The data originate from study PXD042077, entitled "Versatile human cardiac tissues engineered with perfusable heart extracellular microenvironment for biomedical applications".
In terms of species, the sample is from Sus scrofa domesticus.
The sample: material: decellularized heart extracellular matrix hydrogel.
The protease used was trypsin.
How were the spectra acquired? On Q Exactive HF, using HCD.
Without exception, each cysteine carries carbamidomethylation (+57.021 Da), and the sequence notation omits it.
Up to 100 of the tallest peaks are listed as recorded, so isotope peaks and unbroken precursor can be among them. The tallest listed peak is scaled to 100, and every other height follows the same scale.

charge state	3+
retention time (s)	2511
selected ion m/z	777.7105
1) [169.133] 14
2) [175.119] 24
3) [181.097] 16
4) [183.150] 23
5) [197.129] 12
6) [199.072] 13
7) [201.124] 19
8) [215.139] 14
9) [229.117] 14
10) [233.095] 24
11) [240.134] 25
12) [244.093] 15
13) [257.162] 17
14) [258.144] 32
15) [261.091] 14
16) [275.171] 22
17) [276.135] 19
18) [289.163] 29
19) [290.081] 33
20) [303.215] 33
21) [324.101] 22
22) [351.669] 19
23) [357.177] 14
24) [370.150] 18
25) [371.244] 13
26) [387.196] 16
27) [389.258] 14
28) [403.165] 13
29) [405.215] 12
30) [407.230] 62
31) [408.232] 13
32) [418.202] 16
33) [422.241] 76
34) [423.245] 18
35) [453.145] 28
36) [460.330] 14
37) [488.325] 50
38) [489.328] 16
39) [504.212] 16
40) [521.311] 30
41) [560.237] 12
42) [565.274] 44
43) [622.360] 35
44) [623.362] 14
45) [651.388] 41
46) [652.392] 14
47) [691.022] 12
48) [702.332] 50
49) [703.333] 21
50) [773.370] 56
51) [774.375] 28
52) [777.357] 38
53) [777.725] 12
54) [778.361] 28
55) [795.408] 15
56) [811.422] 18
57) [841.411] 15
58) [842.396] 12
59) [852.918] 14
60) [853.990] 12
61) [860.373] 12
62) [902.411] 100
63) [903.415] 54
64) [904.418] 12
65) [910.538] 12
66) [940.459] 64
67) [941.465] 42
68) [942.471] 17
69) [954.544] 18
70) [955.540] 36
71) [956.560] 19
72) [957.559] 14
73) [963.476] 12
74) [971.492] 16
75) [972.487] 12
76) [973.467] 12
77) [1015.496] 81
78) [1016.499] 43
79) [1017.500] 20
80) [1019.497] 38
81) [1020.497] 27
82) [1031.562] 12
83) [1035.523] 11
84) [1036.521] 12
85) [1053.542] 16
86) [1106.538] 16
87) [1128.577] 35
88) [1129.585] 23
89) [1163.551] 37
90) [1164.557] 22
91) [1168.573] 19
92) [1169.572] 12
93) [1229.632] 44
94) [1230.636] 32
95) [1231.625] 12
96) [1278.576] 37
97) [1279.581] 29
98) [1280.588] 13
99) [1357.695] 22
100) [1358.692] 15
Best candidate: KFLVYCEIDGSGN[Ammonia-loss]GWTVFQK (confidence 70%)
Observed mass: 2330.110 Da
Labelled peaks:
  422.241 y3
  940.459 b7
  488.325 b4
  941.465 b7 isotope
  651.388 b5
  1019.497 y9
  1163.551 y11
  1278.576 y12
  622.360 y5
  258.144 y2-NH3
  521.311 y4
  1279.581 y12 isotope
  453.145 internal YCE
  1020.497 y9 isotope
  275.171 y2
  1164.557 y11 isotope
  1168.573 b9
  811.422 b6
  423.245 y3 isotope
  257.162 y2-H2O
  942.471 b7 2nd isotope
  1106.538 y10
  1053.542 b8
  489.328 b4 isotope
  623.362 y5 isotope
  389.258 b3
  652.392 b5 isotope
  460.330 a4
  1280.588 y12 2nd isotope
  403.165 internal CEI
  371.244 b3-H2O
  1169.572 b9 isotope
  1036.521 b8-NH3
  405.215 y3-NH3
  1035.523 b8-H2O